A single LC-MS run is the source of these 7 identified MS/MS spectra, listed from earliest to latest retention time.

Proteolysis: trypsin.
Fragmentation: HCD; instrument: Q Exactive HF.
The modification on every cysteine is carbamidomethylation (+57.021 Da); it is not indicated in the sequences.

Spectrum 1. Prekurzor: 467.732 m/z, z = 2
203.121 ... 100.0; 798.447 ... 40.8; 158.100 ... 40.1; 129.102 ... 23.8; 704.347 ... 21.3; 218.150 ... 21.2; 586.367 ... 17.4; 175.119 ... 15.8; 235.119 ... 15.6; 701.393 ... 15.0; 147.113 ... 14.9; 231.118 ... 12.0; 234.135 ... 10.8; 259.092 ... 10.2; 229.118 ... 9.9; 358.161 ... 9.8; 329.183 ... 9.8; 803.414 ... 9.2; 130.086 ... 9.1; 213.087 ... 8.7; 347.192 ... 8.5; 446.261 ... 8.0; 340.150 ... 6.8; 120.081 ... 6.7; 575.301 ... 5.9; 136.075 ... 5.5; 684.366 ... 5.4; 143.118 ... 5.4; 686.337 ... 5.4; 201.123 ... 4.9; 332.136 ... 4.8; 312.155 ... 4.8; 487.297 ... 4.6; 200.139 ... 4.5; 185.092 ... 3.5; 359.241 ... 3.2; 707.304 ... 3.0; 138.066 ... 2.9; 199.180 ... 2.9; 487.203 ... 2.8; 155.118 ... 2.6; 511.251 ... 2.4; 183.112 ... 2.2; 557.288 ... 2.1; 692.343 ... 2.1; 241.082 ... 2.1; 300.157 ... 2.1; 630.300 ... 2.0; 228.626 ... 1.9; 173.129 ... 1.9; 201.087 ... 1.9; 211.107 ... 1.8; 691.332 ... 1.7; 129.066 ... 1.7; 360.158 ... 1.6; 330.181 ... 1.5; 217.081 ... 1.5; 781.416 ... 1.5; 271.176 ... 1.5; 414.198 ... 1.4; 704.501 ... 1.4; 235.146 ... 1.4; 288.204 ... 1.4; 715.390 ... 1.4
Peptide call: MVEEVEAK - very high, 99%
Formula: C39H67N9O15S; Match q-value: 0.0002; Precursor neutral mass: 933.449 Da
Matched peaks:
- y1-H2O, 129.10
- y1-NH3, 130.09
- y1, 147.11
- y2-H2O, 200.14
- internal EA, 201.09
- y2-NH3, 201.12
- a2, 203.12
- internal VE-H2O, 211.11
- y2, 218.15
- internal VE, 229.12
- b2, 231.12
- internal EE-H2O, 241.08
- internal EE, 259.09
- internal VEA, 300.16
- y3-H2O, 329.18
- internal VEE-H2O, 340.15
- y3, 347.19
- internal VEE, 358.16
- b3, 360.16
- y4, 446.26
- internal EEVE, 487.20
- y5-H2O, 557.29
- y5, 575.30
- y6-H2O, 686.34
- y6, 704.35
- y7, 803.41
Probably co-isolated: HPDVQALR, 2+, precursor 468.26. Ions: y1 175.12, b2 235.12, y2 288.20, y3 359.24, y4 487.30, y5 586.37, y6 701.39, y7 798.45

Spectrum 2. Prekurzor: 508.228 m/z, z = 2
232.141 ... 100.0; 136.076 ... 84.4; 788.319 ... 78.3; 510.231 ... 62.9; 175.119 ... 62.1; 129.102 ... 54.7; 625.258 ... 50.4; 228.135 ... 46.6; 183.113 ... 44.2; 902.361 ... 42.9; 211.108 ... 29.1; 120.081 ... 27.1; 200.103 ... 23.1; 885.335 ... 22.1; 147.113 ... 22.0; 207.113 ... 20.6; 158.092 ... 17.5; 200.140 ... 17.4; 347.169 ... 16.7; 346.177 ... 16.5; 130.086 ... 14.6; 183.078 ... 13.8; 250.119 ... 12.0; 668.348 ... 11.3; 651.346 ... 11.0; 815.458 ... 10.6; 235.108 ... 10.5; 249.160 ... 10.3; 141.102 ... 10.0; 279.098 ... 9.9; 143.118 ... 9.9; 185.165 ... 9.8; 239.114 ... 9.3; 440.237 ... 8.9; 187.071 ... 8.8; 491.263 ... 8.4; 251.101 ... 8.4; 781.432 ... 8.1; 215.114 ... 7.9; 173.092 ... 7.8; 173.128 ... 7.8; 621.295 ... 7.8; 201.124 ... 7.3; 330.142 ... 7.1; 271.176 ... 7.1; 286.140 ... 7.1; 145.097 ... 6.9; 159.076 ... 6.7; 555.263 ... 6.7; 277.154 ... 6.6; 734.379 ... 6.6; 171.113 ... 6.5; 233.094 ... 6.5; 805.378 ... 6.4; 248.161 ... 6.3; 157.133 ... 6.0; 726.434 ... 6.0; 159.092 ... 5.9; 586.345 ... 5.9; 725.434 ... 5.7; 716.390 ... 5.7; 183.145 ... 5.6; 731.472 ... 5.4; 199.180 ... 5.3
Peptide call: INYDYDGR - very high, 99%
Formula: C44H62N12O16; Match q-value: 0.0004; Precursor neutral mass: 1014.441 Da
Matched peaks:
- immonium Y, 136.08
- y1-NH3, 158.09
- y1, 175.12
- a2, 200.14
- b2-NH3, 211.11
- y2-NH3, 215.11
- b2, 228.14
- y2, 232.14
- internal YD-CO, 251.10
- internal YD, 279.10
- y3-NH3, 330.14
- y3, 347.17
- y4, 510.23
- y5, 625.26
- y6, 788.32
- y7-NH3, 885.34
- y7, 902.36

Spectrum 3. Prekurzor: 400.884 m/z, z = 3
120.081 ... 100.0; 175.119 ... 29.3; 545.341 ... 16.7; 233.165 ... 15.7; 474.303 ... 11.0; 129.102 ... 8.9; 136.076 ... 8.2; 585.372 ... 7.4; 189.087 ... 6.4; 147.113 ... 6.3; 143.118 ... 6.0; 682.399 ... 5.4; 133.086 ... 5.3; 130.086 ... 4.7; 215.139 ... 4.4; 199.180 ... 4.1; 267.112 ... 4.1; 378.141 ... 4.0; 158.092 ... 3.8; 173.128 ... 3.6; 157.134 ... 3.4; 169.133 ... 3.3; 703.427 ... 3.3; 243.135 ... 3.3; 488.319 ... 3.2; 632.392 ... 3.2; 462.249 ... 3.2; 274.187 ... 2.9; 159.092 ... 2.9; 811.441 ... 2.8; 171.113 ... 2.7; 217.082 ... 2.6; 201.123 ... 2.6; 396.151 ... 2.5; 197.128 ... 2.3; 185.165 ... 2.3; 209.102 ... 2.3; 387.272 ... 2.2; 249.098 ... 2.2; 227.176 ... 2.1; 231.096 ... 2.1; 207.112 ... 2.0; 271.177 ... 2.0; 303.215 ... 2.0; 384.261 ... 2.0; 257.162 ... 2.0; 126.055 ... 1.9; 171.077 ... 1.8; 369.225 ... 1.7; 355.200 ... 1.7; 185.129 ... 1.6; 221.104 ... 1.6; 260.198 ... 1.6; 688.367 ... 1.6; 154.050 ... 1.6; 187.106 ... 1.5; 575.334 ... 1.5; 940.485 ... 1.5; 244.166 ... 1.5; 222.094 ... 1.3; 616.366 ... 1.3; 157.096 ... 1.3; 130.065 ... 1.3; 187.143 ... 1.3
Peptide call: FIEEHASLVR - very high, 99%
Formula: C54H85N15O16; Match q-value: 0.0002; Precursor neutral mass: 1199.630 Da
Matched peaks:
- immonium F, 120.08
- y1-NH3, 158.09
- internal SL-CO, 173.13
- y1, 175.12
- internal SL, 201.12
- internal HA, 209.10
- internal IE-CO, 215.14
- a2, 233.17
- internal IE, 243.14
- y2-NH3, 257.16
- y2, 274.19
- internal EEH-H2O, 378.14
- y3, 387.27
- internal EEH, 396.15
- y4, 474.30
- y5, 545.34
- y6, 682.40
- y7, 811.44
- y8, 940.49

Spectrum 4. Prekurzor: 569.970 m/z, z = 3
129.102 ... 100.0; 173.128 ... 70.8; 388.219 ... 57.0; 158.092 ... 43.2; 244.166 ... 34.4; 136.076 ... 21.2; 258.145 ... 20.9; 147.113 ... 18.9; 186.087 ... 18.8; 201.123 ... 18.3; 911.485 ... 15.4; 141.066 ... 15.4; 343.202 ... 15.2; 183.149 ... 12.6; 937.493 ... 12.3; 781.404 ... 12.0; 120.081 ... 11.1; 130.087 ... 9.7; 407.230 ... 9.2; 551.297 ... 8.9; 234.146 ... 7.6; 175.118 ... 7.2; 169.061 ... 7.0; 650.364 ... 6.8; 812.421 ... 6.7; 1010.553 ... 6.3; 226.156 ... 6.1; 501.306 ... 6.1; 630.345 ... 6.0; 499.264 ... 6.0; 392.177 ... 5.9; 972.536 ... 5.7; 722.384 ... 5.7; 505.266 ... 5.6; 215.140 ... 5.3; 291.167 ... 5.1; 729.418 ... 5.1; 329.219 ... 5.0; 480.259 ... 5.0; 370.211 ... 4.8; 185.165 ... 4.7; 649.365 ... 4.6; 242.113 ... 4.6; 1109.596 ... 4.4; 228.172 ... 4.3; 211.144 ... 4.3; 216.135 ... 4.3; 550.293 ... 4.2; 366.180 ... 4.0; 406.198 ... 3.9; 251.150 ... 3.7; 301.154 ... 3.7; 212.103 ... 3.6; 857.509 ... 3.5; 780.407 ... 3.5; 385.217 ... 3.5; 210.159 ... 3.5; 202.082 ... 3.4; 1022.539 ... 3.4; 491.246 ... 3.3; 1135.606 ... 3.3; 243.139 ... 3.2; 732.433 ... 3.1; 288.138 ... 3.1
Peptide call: NANSVLHDKVEIPGSK - very high, 99%
Formula: C73H122N22O25; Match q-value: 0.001; Precursor neutral mass: 1706.888 Da
Matched peaks:
- y1-H2O, 129.10
- y1-NH3, 130.09
- y1, 147.11
- a2, 158.09
- b2-NH3, 169.06
- b2, 186.09
- y2-H2O, 216.14
- y2, 234.15
- internal PGS, 242.11
- y3, 291.17
- internal NSV, 301.15
- internal LHD, 366.18
- y4-H2O, 370.21
- y4, 388.22
- internal HDKV, 480.26
- y5, 501.31
- y6, 630.35
- y7, 729.42
- b15²⁺, 781.40
- y8, 857.51
- y9, 972.54
- y10, 1109.60

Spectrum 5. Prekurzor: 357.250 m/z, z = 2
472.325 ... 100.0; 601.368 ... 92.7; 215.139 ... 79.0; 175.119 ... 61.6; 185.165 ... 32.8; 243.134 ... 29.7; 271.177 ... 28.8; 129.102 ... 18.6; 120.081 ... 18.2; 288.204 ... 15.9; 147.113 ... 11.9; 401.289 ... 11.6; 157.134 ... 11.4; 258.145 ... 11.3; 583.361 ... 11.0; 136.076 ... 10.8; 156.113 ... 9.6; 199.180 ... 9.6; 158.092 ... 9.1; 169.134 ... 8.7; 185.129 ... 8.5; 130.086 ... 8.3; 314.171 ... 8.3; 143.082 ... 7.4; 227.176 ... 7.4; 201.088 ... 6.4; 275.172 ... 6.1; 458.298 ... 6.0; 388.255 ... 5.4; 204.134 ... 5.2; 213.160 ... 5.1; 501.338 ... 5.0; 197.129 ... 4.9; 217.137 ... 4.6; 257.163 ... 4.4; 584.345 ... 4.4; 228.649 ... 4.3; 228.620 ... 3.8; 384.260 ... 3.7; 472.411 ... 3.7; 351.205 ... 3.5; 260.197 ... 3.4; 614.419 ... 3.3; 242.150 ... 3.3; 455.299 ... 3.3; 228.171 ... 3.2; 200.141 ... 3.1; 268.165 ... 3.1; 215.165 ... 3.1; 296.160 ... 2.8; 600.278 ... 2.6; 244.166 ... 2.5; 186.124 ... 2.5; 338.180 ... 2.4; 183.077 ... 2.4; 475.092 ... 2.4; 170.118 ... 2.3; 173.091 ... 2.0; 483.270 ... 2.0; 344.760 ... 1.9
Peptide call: VILIAGK - high, 85%
Formula: C34H64N8O8; Precursor neutral mass: 712.485 Da
Matched peaks:
- y1-H2O, 129.10
- y1-NH3, 130.09
- y1, 147.11
- a2, 185.17
- y2-H2O, 186.12
- y2, 204.13
- b2, 213.16
- y3-H2O, 257.16
- y3-NH3, 258.15
- y3, 275.17
- y4, 388.26
- y5, 501.34
- y6, 614.42

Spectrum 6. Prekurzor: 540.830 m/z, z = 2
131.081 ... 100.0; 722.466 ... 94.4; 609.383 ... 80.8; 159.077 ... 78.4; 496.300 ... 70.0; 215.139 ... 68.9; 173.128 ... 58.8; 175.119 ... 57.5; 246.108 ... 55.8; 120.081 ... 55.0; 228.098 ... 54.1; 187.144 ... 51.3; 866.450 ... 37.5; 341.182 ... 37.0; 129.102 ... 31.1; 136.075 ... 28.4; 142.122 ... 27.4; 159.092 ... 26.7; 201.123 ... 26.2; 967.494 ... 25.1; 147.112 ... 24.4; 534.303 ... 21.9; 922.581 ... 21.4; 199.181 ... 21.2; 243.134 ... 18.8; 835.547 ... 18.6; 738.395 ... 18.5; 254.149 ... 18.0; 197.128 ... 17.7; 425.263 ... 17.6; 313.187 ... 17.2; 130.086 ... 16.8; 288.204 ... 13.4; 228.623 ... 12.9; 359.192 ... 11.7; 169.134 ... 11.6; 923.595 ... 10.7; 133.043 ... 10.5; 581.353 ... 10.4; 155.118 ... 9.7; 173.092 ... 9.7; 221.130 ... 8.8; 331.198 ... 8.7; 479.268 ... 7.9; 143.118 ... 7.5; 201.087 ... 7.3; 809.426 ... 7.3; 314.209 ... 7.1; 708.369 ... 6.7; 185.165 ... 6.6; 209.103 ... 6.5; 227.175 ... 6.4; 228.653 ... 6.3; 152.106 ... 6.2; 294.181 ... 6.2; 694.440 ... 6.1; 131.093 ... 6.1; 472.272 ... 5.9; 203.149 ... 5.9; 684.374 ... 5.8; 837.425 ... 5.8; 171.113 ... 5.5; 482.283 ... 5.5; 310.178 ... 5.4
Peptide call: SASILIAHLR - very high, 99%
Formula: C48H85N15O13; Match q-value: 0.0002; Precursor neutral mass: 1079.645 Da
Matched peaks:
- a2, 131.08
- b2, 159.08
- internal SI-CO, 173.13
- y1, 175.12
- internal IL-CO, 199.18
- internal SI, 201.12
- internal AH, 209.10
- internal IL, 227.18
- b3-H2O, 228.10
- b3, 246.11
- y2, 288.20
- internal SIL, 314.21
- a4, 331.20
- b4-H2O, 341.18
- b4, 359.19
- y3, 425.26
- b5, 472.27
- y4-NH3, 479.27
- y4, 496.30
- y5, 609.38
- y6, 722.47
- y7, 835.55
- y8, 922.58

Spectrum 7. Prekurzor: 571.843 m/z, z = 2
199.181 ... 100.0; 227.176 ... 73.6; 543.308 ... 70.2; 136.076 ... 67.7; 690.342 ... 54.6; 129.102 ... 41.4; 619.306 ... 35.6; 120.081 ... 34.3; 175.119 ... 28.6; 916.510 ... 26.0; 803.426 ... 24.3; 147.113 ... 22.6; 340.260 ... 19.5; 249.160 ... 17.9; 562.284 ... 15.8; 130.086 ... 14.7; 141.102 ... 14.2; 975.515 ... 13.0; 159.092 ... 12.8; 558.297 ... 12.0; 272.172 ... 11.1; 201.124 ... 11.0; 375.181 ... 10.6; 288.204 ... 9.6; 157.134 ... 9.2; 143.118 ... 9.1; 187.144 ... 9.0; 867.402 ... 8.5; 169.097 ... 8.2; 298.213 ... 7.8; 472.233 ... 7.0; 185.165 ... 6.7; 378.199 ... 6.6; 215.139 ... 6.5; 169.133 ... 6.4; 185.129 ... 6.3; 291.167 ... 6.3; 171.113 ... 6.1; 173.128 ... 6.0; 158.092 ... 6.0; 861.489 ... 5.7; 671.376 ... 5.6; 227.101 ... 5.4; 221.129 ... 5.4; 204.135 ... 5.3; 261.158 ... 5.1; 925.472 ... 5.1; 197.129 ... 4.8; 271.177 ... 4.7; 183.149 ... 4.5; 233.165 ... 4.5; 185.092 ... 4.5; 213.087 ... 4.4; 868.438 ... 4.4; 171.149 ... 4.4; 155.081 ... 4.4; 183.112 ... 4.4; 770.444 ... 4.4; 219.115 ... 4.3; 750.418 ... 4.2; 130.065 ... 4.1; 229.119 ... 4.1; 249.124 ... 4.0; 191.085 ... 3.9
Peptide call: LILIAGPSSSGK - very high, 99%
Formula: C51H91N13O16; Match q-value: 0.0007; Precursor neutral mass: 1141.671 Da
Matched peaks:
- y1-H2O, 129.10
- y1-NH3, 130.09
- y1, 147.11
- internal GP, 155.08
- internal IA-CO, 157.13
- internal PS, 185.09
- internal IA, 185.13
- a2, 199.18
- y2, 204.14
- b2, 227.18
- y3, 291.17
- internal LIA, 298.21
- b3, 340.26
- y4, 378.20
- y6, 562.28
- y7, 619.31
- y8, 690.34
- y9, 803.43
- y10, 916.51